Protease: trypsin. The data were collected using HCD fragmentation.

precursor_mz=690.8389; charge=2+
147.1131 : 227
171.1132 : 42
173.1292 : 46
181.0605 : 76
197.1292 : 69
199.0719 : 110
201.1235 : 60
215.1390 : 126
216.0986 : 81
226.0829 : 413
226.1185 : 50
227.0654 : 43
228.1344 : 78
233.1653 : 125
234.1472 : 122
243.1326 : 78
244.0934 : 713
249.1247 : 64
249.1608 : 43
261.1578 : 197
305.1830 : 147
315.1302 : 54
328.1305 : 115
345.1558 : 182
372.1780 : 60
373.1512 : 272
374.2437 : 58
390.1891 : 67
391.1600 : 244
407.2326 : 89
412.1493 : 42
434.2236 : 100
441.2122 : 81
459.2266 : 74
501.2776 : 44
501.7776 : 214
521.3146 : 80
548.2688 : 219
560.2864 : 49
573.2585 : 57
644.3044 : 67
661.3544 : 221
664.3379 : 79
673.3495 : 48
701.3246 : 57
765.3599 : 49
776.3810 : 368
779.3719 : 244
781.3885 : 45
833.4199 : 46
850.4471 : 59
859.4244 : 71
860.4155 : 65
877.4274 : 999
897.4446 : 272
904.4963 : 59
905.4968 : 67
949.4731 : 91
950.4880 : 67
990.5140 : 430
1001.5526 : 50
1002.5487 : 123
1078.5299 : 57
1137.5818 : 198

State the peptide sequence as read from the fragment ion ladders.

The neutral mass calculated from the precursor m/z 690.8389 and charge 2+ is 1379.663 Da.

The y-ion series, read from the C-terminus, with a start of 19.018 (water plus a proton):
y1 147.1131: +128.0953 = K
y2 234.1472: +87.0341 = S
y3 305.1830: +71.0358 = A
y4 434.2236: +129.0406 = E
y5 548.2688: +114.0452 = N
y6 661.3544: +113.0856 = L/I
y7 776.3810: +115.0266 = D
y8 877.4274: +101.0464 = T
y9 990.5140: +113.0866 = L/I
y10 1137.5818: +147.0678 = F
Remaining mass between the last y ion and MH+: 243.09 = a gap that could be D + Q, or E + N, or G + W

Here is the b series, read from the N-terminus and starting from a proton (1.007):
b2 244.0934: +243.0861 = a gap that could be D + Q, or E + N, or G + W
b3 391.1600: +147.0666 = F

From these steps alone: <gap 243.0861>FLTDLNEASK. Mass does not tell L from I, so L stands for either.

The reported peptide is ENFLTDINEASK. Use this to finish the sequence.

Gap 243.0861 -> EN (243.086)
The whole peptide comes to 1379.657 Da, against 1379.663 measured.

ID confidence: 0.99
What each peak is: {"147.1131": "y(1)", "234.1472": "y(2)", "305.1830": "y(3)", "434.2236": "y(4)", "548.2688": "y(5)", "661.3544": "y(6)", "776.3810": "y(7)", "877.4274": "y(8)", "990.5140": "y(9)", "1137.5818": "y(10)", "244.0934": "b(2)", "391.1600": "b(3)", "859.4244": "y(8)-H2O", "560.2864": "y(10)-H2O++", "226.0829": "b(2)-H2O", "227.0654": "b(2)-NH3", "373.1512": "b(3)-H2O", "216.0986": "a(2)", "197.1292": "internal LT-H2O", "215.1390": "internal LT", "228.1344": "internal IN", "315.1302": "internal NEA"}